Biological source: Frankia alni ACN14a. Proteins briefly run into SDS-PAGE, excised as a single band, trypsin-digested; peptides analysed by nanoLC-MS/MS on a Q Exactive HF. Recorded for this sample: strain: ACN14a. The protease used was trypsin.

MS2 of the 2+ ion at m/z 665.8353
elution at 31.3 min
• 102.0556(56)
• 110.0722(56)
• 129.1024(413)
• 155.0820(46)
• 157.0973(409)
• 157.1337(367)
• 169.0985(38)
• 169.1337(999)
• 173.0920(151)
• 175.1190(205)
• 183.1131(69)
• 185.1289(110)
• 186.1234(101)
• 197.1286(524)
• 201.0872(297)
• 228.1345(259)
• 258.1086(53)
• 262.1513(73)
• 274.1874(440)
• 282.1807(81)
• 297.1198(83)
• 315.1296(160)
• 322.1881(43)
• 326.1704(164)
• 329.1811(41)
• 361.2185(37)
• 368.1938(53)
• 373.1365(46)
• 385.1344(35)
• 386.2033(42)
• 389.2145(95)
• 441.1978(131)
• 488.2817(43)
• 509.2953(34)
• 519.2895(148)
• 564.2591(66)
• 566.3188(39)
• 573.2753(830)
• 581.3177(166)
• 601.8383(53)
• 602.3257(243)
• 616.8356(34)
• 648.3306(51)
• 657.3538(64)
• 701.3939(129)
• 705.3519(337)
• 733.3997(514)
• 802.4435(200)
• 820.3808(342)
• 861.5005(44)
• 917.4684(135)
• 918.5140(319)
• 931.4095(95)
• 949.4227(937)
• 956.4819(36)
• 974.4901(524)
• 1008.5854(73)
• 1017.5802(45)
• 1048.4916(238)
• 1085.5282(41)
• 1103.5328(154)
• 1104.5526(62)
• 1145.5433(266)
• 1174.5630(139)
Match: GVAEGDTVNVDVR
Probability: 99%
Monoisotopic mass: 1329.6525 Da; Mass error: +2.7 ppm; Bond coverage: 11 of 12; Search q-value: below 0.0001; From protein: Aminomethyltransferase (gcvT, Q0RFF6); Species: Frankia alni; Precursor neutral mass: 1329.656 Da; Residues whose order the peaks leave open: G1-V2
Identified fragments: 102.0556 (imm E), 129.1024 (a2), 157.0973 (b2), 175.1190 (y1), 228.1345 (b3), 258.1086 (internal AEG), 274.1874 (y2), 373.1365 (internal AEGD), 389.2145 (y3), 488.2817 (y4), 602.3257 (y5), 701.3939 (y6), 802.4435 (y7), 917.4684 (y8), 956.4819 (y9-H2O), 974.4901 (y9), 1085.5282 (y10-H2O), 1103.5328 (y10), 1174.5630 (y11)
Probable second peptide in the scan: ALPVEDGESAVSR, 2+, precursor 665.34. Ions: 185.1289 (b2), 262.1513 (y2), 282.1807 (b3), 361.2185 (y3), 519.2895 (y5), 648.3306 (y6), 705.3519 (y7), 820.3808 (y8), 949.4227 (y9), 1048.4916 (y10), 1145.5433 (y11)